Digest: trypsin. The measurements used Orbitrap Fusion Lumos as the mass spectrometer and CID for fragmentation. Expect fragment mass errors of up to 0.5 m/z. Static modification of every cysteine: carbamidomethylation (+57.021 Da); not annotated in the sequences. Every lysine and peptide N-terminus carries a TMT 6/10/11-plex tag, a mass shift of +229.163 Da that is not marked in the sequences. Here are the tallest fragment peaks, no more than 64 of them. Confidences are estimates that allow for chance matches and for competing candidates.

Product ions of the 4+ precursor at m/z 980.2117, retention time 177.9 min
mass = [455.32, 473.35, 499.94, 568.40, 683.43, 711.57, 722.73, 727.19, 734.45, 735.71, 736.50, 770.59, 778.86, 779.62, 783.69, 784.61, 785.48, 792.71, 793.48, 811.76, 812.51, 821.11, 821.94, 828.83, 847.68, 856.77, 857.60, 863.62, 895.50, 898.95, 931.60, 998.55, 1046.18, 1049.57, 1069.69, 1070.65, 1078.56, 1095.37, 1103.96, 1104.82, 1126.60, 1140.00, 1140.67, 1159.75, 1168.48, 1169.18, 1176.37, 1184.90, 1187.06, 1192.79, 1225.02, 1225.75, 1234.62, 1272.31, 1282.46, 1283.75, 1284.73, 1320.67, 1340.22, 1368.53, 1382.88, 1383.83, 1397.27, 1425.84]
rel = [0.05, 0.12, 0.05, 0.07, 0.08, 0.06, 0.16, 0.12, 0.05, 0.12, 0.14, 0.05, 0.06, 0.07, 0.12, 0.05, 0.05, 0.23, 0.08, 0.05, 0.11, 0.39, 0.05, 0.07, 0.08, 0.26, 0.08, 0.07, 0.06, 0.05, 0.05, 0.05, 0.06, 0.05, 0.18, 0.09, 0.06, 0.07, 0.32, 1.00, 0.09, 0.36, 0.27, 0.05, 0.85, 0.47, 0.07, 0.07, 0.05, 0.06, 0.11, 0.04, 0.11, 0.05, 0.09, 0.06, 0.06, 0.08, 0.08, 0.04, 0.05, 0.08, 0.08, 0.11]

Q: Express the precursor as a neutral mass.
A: 3916.818 Da = 4 × (m/z − 1.00728).

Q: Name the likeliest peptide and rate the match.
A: PQLDSGGGGAGGGDDLGAPDELLAFQDEGEEQDDK (confident)

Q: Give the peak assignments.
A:
m/z 1168.48: y19^2
m/z 821.11: b17^2
m/z 1140.00: b23^2 or y18^2
m/z 1103.96: y17^2
m/z 856.77: b18^2
m/z 1069.69: b10
m/z 473.35: y2-H2O
m/z 1225.02: y20^2
m/z 1282.46: y21^2
m/z 1070.65: b10+i
m/z 1126.60: b11
m/z 847.68: b18-H2O^2
m/z 683.43: b4
m/z 568.40: b3
m/z 863.62: y5
m/z 1049.57: y7
m/z 455.32: b2
m/z 734.45: y4
m/z 998.55: b9
m/z 770.59: b5

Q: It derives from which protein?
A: Transcription factor 7 (TCF7, P36402), residues 2 to 36.

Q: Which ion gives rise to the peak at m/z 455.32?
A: The ion b2 accounts for m/z 455.32: the first 2 residues (PQ), charge 1+.